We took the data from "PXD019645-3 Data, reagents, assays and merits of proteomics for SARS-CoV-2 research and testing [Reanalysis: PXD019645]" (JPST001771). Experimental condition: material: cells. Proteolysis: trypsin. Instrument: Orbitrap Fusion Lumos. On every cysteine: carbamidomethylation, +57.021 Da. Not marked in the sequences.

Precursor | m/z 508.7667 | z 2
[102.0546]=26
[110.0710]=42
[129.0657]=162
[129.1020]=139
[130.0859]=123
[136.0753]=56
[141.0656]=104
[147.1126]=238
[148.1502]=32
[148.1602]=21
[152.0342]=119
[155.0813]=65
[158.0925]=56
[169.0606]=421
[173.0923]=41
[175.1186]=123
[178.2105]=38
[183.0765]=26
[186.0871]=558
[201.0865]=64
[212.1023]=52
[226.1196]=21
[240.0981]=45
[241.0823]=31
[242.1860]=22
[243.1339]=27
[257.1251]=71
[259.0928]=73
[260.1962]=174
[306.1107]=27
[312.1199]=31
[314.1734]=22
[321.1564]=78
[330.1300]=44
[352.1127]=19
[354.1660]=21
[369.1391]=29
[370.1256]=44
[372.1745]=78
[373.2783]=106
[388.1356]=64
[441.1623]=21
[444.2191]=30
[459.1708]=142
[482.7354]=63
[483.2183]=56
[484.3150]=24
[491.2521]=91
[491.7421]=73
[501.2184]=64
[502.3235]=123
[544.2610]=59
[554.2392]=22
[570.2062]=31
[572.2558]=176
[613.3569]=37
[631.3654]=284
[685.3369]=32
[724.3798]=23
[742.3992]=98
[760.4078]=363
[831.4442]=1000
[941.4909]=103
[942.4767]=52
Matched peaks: y1 at 147.1126; y2 at 260.1962; y3 at 373.2783; y4 at 502.3235; y5 at 631.3654; y6 at 760.4078; y7 at 831.4442; b2 at 186.0871; b3 at 257.1251; y1-H2O at 129.1020; y1-NH3 at 130.0859; y2-H2O at 242.1860; y4-H2O at 484.3150; y5-H2O at 613.3569; y6-H2O at 742.3992; y8-H2O at 941.4909; y8-NH3 at 942.4767; b2-NH3 at 169.0606; b3-NH3 at 240.0981; b4-NH3 at 369.1391; a2 at 158.0925; internal AE-CO at 173.0923; internal AE-H2O at 183.0765; internal AE at 201.0865; internal EE-H2O at 241.0823; internal EL at 243.1339; internal EE at 259.0928; internal AEE-H2O at 312.1199; internal AEE at 330.1300; internal EEL-H2O at 354.1660; internal EEE-H2O at 370.1256; internal EEL at 372.1745; internal EEE at 388.1356; internal AEEE at 459.1708; internal EEEL at 501.2184; imm E at 102.0546
Peptide: GQAEEELIK
Estimated confidence: 0.99
Lower-ranked matches: none in contention
Formula: C43H73N11O17
Calculated mass: 1015.5186 Da
Precursor mass error: +0.3 ppm
Matched intensity: 74%
Bond coverage: 7 of 8
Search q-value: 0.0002
Neutral mass: 1015.519 Da